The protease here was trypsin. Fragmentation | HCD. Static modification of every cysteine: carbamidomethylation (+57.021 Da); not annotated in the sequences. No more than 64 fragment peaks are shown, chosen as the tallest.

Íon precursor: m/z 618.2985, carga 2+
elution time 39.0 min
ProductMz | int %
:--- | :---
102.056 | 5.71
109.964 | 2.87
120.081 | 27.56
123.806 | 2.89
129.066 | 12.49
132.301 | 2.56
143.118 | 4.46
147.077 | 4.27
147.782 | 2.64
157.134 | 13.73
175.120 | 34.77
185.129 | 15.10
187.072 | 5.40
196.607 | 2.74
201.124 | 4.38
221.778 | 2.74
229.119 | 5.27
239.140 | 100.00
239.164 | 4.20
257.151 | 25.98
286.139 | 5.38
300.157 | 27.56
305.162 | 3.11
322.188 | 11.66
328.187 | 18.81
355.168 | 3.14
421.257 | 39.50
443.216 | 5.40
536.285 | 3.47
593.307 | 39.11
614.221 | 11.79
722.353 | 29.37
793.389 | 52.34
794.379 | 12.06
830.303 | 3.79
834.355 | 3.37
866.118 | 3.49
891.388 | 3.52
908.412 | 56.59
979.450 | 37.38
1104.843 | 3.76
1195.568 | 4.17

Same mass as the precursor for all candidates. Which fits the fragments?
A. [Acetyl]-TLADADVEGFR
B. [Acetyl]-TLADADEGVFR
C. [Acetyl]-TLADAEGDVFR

Answer: C
A count of matched b and y ions gives 9 for A, 10 for B and 12 for C.

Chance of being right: 99%
Matched peaks: 102.056 Imm-E | 120.081 Imm-F | 157.134 int(LA-CO) | 175.120 y1 | 185.129 int(LA) | 187.072 int(AD) | 239.140 b2-H2O | 257.151 b2 | 300.157 int(LAD) | 305.162 y2-NH3 | 322.188 y2 | 328.187 b3 | 421.257 y3 | 443.216 b4 | 536.285 y4 | 593.307 y5 | 722.353 y6 | 793.389 y7 | 891.388 y8-NH3 | 908.412 y8 | 979.450 y9